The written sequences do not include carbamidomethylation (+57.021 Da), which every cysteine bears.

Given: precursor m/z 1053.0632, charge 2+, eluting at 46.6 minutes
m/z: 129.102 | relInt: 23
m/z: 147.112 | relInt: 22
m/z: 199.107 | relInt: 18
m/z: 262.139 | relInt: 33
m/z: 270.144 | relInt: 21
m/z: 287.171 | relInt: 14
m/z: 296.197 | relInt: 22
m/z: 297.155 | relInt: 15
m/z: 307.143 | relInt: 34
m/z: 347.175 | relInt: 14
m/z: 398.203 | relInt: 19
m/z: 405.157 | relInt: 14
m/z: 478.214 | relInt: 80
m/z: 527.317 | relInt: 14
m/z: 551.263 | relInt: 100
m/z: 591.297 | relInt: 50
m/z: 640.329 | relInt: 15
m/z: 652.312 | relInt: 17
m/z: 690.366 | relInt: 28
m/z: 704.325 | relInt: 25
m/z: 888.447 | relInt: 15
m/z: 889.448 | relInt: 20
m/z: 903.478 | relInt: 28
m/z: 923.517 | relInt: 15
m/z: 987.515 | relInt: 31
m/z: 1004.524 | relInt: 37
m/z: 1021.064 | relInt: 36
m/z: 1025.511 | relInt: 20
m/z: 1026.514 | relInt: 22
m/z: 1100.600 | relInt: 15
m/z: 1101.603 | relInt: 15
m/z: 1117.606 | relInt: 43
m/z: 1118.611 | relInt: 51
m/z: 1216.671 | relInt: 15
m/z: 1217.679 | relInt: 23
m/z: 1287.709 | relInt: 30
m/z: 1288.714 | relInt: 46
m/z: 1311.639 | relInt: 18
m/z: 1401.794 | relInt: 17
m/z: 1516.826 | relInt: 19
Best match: KAM(+15.99)LEDIAVLTGGVVISEDK selected as M+1
Estimated confidence: fairly high
Formula: C91H158N22O32S; Residues the ladder does not order: K1-M3, L4-D6, G12-V14, S17-E18
Peak annotations:
129.10 → y1-H2O
147.11 → y1
262.14 → y2
347.18 → b3
478.21 → y4
591.30 → y5
640.33 → b6-CH4SO
690.37 → y6
704.33 → b6
888.45 → b8
889.45 → b8 M+1
903.48 → y9
923.52 → b9-CH4SO
987.52 → b9
1004.52 → y10
1100.60 → b10
1101.60 → b10 M+1
1117.61 → y11
1118.61 → y11 M+1
1216.67 → y12
1217.68 → y12 M+1
1287.71 → y13
1288.71 → y13 M+1

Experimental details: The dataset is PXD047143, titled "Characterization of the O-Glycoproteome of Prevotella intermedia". This sample is of Prevotella intermedia ATCC 25611 = DSM 20706 origin. Sample details: strain: ATCC 25611. Digestion was done with trypsin. MS used: Orbitrap Fusion Lumos.